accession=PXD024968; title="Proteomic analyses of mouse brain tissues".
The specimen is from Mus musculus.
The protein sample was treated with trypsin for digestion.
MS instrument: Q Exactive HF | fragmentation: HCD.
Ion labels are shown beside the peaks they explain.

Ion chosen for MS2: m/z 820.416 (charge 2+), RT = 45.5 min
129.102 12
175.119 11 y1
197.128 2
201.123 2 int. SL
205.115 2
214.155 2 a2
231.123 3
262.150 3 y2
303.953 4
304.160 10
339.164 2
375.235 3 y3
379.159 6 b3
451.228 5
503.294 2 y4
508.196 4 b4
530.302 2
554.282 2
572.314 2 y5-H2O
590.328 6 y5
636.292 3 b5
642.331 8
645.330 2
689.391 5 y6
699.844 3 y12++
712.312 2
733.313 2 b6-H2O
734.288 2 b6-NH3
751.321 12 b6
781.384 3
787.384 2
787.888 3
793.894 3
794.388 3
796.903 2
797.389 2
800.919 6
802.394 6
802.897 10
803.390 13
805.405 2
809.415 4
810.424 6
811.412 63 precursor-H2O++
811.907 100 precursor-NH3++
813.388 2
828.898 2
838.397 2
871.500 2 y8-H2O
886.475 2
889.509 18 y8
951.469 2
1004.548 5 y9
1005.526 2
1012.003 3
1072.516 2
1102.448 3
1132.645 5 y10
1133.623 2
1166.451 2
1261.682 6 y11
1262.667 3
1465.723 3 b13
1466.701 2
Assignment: QLDEKDSLVSQLSR plus a sodium ion in place of a proton (+21.982 Da), site not determined
Match confidence: 90%
Taxon: Mus musculus